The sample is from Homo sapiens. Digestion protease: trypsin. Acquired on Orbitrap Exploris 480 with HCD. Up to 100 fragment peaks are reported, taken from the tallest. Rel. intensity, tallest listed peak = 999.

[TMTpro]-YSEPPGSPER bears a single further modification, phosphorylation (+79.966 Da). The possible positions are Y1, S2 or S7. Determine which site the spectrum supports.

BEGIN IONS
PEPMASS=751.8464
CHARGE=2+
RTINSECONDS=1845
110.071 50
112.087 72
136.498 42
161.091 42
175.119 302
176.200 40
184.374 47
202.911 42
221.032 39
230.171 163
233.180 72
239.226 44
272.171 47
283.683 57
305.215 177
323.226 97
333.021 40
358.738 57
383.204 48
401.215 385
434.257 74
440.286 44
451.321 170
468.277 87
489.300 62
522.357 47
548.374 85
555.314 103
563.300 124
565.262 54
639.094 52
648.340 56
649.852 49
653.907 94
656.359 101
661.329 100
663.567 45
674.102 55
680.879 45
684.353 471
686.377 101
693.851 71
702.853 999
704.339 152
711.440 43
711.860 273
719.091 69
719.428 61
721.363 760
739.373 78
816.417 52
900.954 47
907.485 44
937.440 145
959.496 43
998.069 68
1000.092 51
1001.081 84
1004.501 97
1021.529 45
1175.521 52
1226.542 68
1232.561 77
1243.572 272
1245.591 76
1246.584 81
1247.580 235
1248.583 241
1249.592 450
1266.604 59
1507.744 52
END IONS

The evidence from b(2) at 555.314 and b(3) at 684.353 fits S7 and not S2. Ion(s) b(1) at 468.277, b(2) at 555.314 and b(3) at 684.353: match for S7, no match for Y1. site: S7 | peptide: [TMTpro]-YSEPPGS[Phospho]PER.

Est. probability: 0.95
Peak assignments: 112.09 is Imm-R-NH3, 175.12 is y(1), 305.22 is intact tag, 383.20 is y(3)-H2O, 401.22 is y(3), 440.29 is a(1), 468.28 is b(1), 555.31 is b(2), 656.36 is a(3), 684.35 is b(3), 702.85 is precursor-H3PO4 2+, 721.36 is y(7)-H3PO4, 937.44 is y(9)-H3PO4, 1004.50 is b(7)-H3PO4